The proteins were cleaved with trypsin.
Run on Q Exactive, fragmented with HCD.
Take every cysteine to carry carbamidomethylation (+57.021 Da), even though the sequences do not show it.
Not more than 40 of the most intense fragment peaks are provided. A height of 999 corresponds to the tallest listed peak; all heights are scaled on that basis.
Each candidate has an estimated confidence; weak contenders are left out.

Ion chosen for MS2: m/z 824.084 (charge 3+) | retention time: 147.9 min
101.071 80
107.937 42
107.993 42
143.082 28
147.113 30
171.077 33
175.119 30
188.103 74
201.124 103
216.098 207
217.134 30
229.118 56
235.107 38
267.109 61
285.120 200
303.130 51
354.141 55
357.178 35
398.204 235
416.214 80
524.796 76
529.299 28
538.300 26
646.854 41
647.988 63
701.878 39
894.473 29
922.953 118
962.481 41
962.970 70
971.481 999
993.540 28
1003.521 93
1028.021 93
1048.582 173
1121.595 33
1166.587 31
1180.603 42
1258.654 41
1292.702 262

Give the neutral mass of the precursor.
Take the m/z, subtract 1.00728, multiply what remains by 3, and you get 2469.230 Da.

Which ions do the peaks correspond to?
175.119 (y1 +R), 538.300 (y4 +YLS), 894.473 (y7 +NLE), 993.540 (y8 +V), 1121.595 (y9 +Q), 1258.654 (y10 +H), 922.953 (y16++), 971.481 (y17++ +P), 1028.021 (y18++ +I), 216.098 (b2 +NT), 303.130 (b3 +S), 416.214 (b4 +I), 529.299 (b5 +I), 962.481 (y17-H2O++), 962.970 (y17-NH3++), 285.120 (b3-H2O), 398.204 (b4-H2O), 188.103 (a2), 201.124 (int. SI), 357.178 (int. NLE), 101.071 (Q immonium)

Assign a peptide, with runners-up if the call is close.
1) NTSIIPPETGMAHQVNLEYLSR, probability 99%

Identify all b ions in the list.
b2, b3, b4 and b5.

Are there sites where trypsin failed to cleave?
No missed cleavages.